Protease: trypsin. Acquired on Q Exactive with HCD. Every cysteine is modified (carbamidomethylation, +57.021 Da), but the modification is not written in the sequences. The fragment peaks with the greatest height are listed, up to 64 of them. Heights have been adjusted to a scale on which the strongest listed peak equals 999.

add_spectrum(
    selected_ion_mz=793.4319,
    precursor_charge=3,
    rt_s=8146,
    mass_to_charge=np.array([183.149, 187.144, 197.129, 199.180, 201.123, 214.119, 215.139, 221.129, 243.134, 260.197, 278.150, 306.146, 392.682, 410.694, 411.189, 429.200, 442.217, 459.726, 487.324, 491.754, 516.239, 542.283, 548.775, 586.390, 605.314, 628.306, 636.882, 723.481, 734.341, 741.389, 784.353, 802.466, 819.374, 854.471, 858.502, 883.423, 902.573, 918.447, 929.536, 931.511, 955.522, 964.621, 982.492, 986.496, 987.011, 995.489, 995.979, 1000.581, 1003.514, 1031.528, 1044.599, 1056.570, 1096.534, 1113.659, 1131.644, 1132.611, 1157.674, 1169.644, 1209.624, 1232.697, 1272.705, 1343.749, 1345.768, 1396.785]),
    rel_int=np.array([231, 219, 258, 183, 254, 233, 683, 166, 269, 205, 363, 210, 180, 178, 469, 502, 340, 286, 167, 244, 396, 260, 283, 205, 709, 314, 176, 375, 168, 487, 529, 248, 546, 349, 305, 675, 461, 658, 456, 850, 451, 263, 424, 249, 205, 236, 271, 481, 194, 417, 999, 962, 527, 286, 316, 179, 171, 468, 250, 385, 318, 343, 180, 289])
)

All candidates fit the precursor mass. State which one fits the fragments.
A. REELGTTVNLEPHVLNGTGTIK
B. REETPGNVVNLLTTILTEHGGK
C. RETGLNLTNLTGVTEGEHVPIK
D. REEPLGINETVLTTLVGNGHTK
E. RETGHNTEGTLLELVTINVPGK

B - REETPGNVVNLLTTILTEHGGK.

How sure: good
Assigned peaks:
y6: 628.31
y7: 741.39
y8: 854.47
y9: 955.52
y10: 1056.57
y11: 1169.64
y13: 1396.79
b4: 516.24
b7: 784.35
b7++: 392.68
b8: 883.42
b8++: 442.22
b9: 982.49
b9++: 491.75
b10: 1096.53
b10++: 548.78
b11: 1209.62
b11++: 605.31
y6-NH3++: 306.15
Further peaks fit a co-eluting peptide: NHPEINNVLLTGGDPLILATFK, charge 3, m/z 792.77; its peaks: b7 819.37, y8 902.57, b8 918.45, b9 1031.53, y11 1131.64, y12 1232.70, y13 1345.77